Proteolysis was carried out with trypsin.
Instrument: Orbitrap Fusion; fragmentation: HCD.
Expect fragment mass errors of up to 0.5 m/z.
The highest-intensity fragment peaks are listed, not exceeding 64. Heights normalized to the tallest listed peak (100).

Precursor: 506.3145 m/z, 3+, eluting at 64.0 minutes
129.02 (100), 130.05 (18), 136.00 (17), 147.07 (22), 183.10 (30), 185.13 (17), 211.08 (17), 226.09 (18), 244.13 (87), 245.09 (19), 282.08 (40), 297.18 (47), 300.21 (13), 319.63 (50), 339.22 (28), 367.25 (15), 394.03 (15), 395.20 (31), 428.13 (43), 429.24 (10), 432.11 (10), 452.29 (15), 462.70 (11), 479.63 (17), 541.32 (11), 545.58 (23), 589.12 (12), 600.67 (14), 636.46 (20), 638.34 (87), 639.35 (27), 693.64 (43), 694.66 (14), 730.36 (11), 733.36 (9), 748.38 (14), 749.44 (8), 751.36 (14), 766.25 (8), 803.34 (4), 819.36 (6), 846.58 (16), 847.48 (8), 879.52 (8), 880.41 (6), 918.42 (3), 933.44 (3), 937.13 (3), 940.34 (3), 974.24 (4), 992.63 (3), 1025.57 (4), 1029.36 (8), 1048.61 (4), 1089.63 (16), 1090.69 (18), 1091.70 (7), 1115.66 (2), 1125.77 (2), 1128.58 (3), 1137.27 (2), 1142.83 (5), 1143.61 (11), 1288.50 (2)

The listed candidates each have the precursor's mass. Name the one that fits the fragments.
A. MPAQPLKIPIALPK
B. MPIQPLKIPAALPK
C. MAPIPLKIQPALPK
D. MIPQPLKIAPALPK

The answer is A.

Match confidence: very high, 99%
Labelled peaks: y1-H2O+ at 129.02, y1+ at 147.07, b2-H2O+ at 211.08, y2-H2O+ at 226.09, y2+ at 244.13, b3-H2O+ at 282.08, b3+ at 300.21, y6++ or b6++ at 319.63, y3-H2O+ at 339.22, b4+ at 428.13, b4+ isotope at 429.24, y13+++ at 462.70, y5+ at 541.32, y10++ or b10++ at 545.58, y6+ at 638.34, y6+ isotope at 639.35, y13++ at 693.64, b7-H2O+ at 748.38, b7-H2O+ isotope at 749.44, y7+ at 751.36, b7+ at 766.25, y9+ at 992.63, b10+ or y10+ at 1089.63, b11-NH3+ at 1143.61